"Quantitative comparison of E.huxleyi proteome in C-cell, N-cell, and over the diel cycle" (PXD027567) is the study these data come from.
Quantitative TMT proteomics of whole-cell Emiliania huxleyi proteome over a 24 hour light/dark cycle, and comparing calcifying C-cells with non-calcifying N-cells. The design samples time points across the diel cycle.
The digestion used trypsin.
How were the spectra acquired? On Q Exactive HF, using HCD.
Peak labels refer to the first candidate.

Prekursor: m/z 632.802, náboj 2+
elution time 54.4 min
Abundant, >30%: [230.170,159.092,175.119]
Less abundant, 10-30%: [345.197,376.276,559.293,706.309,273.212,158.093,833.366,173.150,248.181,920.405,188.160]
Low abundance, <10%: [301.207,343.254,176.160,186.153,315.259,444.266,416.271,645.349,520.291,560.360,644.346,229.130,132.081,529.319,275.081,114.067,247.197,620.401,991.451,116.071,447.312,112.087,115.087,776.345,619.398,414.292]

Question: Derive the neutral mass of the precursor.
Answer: The m/z less the proton mass (1.00728), all multiplied by 2, is 1263.589 Da.

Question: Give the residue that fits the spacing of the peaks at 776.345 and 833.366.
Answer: The interval measures 57.021 and matches glycine (G), residue mass 57.021.

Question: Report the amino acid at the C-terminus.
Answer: Arginine (R)

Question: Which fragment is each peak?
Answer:
y1 175.119
y6 706.309
y8 920.405
b1 345.197
b2 444.266
b3 559.293
b5 776.345
b6 833.366
y1-NH3 158.093
y2-NH3 229.130
a2 416.271
internal-C[Carbamidomethyl]GG 275.081
immonium R-NH3 112.087
immonium W 159.092
cleaved tag 230.170

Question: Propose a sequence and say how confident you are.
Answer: [TMT6plex]-DVDC[Carbamidomethyl]GGWAR
How sure: very high
Close rivals: n/a

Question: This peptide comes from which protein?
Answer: ShKT domain-containing protein (EMIHUDRAFT_437585, R1D4W9), residues 100 to 108.

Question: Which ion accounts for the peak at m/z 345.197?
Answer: The ion observed at m/z 345.197 is b1. It represents the first residue (D), charge 1+.